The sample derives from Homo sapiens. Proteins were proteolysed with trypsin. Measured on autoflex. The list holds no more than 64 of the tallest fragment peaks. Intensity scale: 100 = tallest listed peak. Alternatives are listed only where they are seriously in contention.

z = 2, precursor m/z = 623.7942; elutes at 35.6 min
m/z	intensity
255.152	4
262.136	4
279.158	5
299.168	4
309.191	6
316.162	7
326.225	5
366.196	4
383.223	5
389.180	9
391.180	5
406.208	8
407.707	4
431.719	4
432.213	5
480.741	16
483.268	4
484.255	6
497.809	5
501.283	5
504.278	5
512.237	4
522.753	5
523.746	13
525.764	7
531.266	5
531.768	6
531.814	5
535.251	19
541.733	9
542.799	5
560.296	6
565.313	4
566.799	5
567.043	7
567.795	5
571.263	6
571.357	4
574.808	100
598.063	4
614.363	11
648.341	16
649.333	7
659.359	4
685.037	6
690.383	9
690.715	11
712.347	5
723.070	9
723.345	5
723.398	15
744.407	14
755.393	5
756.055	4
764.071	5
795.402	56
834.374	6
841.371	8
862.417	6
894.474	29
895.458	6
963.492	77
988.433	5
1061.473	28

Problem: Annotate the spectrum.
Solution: y3 at 406.208, y4 at 535.251, y5 at 648.341, y6 at 795.402, y7 at 894.474, y8 at 1061.473, b6 at 712.347, b7 at 841.371, y3-NH3 at 389.180, y5-NH3^2 at 316.162, y8-H3PO4 at 963.492, b5-H3PO4 at 501.283, b6-H3PO4 at 614.363, b9-H2O^2 at 541.733, precursor-H3PO4^2 at 574.808

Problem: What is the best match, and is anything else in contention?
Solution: GKS[+79.9663]VFLEQMK, almost certain

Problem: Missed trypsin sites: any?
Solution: n = 1; after K2.

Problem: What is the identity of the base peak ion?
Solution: That's precursor-H3PO4^2 at m/z 574.808, in other words the whole peptide after loss of phosphoric acid.

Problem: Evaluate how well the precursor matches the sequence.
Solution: The expected m/z is 623.7987, making the error -7.2 ppm.

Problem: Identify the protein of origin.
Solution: eIF5-mimic protein 2 (BZW1, Q7L1Q6), residues 389 to 398.